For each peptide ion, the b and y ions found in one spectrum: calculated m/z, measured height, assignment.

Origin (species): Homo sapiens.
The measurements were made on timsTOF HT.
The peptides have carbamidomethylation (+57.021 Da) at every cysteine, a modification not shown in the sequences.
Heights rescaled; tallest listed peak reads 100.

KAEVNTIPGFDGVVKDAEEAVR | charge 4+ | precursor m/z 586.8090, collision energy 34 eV
474.267 = 100 [y_4], 586.817 = 50 [y_11 2+], 603.310 = 72 [y_5], 643.341 = 92 [b_6], 644.331 = 59 [y_12 2+], 674.347 = 53 [y_6],
717.865 = 52 [y_13 2+], 756.425 = 50 [b_7], 789.374 = 26 [y_7], 794.902 = 65 [y_15 2+], 917.469 = 61 [y_8], 1016.537 = 27 [y_9],
1172.627 = 66 [y_11], 1287.654 = 65 [y_12]

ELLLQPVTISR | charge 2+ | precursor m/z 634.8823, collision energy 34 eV
356.218 = 100 [b_3], 469.302 = 87 [b_4], 672.404 = 72 [y_6], 800.462 = 51 [y_7], 913.547 = 43 [y_8]

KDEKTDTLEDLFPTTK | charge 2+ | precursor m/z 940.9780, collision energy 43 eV
446.261 = 23 [y_4], 501.267 = 35 [b_4], 706.413 = 19 [y_6], 717.341 = 39 [b_6], 1060.516 = 42 [b_9], 1164.615 = 100 [y_10],
1175.543 = 33 [b_10], 1288.627 = 25 [b_11], 1435.695 = 19 [b_12]

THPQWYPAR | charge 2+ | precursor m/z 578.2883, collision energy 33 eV
239.114 = 100 [b_2], 464.225 = 55 [b_4], 506.272 = 29 [y_4], 650.305 = 52 [b_5], 692.352 = 22 [y_5], 813.368 = 12 [b_6],
820.410 = 28 [y_6], 917.463 = 82 [y_7]

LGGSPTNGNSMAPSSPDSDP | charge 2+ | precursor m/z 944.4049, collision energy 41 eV
513.267 = 52 [b_6], 530.209 = 40 [y_5], 801.326 = 100 [y_8], 872.363 = 85 [y_9], 1016.447 = 28 [b_11]

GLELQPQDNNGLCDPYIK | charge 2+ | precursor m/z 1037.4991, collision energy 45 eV
300.155 = 100 [b_3], 413.239 = 94 [b_4], 520.313 = 70 [y_4], 541.298 = 31 [b_5], 635.340 = 63 [y_5], 795.371 = 53 [y_6],
881.436 = 33 [b_8], 908.455 = 33 [y_7], 965.476 = 42 [y_8], 1079.519 = 37 [y_9], 1193.562 = 53 [y_10], 1533.700 = 24 [y_13]

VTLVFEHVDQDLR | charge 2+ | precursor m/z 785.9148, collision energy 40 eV
288.203 = 39 [y_2], 314.207 = 84 [b_3], 403.230 = 87 [y_3], 413.276 = 76 [b_4], 531.289 = 61 [y_4], 646.315 = 31 [y_5],
745.384 = 36 [y_6], 826.446 = 67 [b_7], 882.443 = 29 [y_7], 1011.485 = 32 [y_8], 1040.541 = 26 [b_9], 1158.554 = 100 [y_9],
1257.622 = 50 [y_10], 1283.627 = 51 [b_11], 1370.706 = 38 [y_11]

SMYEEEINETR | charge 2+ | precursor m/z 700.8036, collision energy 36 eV
219.080 = 91 [b_2], 276.167 = 100 [y_2], 382.143 = 73 [b_3], 405.209 = 56 [y_3], 511.186 = 38 [b_4], 519.252 = 74 [y_4],
632.336 = 40 [y_5], 640.228 = 46 [b_5], 761.379 = 56 [y_6], 769.271 = 25 [b_6], 882.355 = 65 [b_7], 890.421 = 64 [y_7],
996.398 = 28 [b_8], 1019.464 = 48 [y_8], 1182.527 = 30 [y_9], 1226.488 = 55 [b_10]

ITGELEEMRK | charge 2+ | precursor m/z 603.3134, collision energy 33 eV
401.203 = 100 [b_4], 514.287 = 50 [b_5], 563.297 = 36 [y_4], 692.340 = 38 [y_5], 805.424 = 26 [y_6], 991.488 = 22 [y_8],
1092.535 = 19 [y_9]

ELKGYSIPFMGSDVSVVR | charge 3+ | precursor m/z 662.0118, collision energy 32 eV
396.219 = 58 [b_7 2+], 428.250 = 100 [b_4], 460.288 = 37 [y_4], 475.242 = 89 [y_9 2+], 559.356 = 45 [y_5], 591.314 = 90 [b_5],
597.303 = 86 [y_11 2+], 674.383 = 34 [y_6], 678.346 = 29 [b_6], 761.415 = 30 [y_7], 762.874 = 90 [b_14 2+], 791.430 = 53 [b_7],
818.437 = 55 [y_8], 949.477 = 42 [y_9], 1035.551 = 57 [b_9], 1096.546 = 60 [y_10], 1193.598 = 48 [y_11]

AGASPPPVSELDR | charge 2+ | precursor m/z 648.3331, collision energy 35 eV
287.135 = 100 [b_4], 384.188 = 49 [b_5], 403.230 = 63 [y_3], 481.241 = 46 [b_6], 718.373 = 25 [y_6], 815.426 = 27 [y_7],
912.479 = 15 [y_8], 1009.531 = 70 [y_9], 1096.563 = 36 [y_10]

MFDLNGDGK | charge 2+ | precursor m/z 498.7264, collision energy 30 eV
279.116 = 46 [b_2], 376.183 = 47 [y_4], 490.226 = 100 [y_5], 603.310 = 28 [y_6], 718.337 = 27 [y_7], 793.319 = 54 [b_7],
865.405 = 88 [y_8]